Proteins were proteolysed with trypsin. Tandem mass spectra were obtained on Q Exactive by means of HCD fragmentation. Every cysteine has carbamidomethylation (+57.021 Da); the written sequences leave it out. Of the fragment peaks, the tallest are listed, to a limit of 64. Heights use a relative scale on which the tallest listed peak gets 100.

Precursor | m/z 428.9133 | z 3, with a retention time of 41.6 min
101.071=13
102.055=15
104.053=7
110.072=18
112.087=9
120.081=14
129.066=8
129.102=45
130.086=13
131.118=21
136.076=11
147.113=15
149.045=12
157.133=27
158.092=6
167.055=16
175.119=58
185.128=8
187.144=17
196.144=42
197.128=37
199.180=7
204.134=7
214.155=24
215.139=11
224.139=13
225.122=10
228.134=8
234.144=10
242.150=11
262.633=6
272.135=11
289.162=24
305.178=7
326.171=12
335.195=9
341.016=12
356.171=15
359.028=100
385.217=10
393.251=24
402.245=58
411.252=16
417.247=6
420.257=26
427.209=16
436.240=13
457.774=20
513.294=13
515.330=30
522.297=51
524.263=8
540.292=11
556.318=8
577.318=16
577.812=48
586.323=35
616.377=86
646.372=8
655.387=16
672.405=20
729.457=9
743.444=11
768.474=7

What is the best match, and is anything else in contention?
LQEEIVRLER (almost certain)

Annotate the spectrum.
175.119 y1
417.247 y3
672.405 y5
393.251 y6(2+)
457.774 y7(2+)
522.297 y8(2+)
586.323 y9(2+)
242.150 b2
158.092 y1-NH3
556.318 y4-NH3
655.387 y5-NH3
768.474 y6-NH3
513.294 y8-H2O(2+)
577.318 y9-H2O(2+)
577.812 y9-NH3(2+)
224.139 b2-H2O
225.122 b2-NH3
214.155 a2
101.071 Imm-Q
102.055 Imm-E
112.087 Imm-R-NH3

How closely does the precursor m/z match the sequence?
Referenced to the computed m/z of 428.9139, the error is -1.3 ppm.

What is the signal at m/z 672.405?
The ion at m/z 672.405 is y5, corresponding to the last 5 residues (VRLER), charge 1+.

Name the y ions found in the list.
y1, y3, y5, y6, y7, y8 and y9.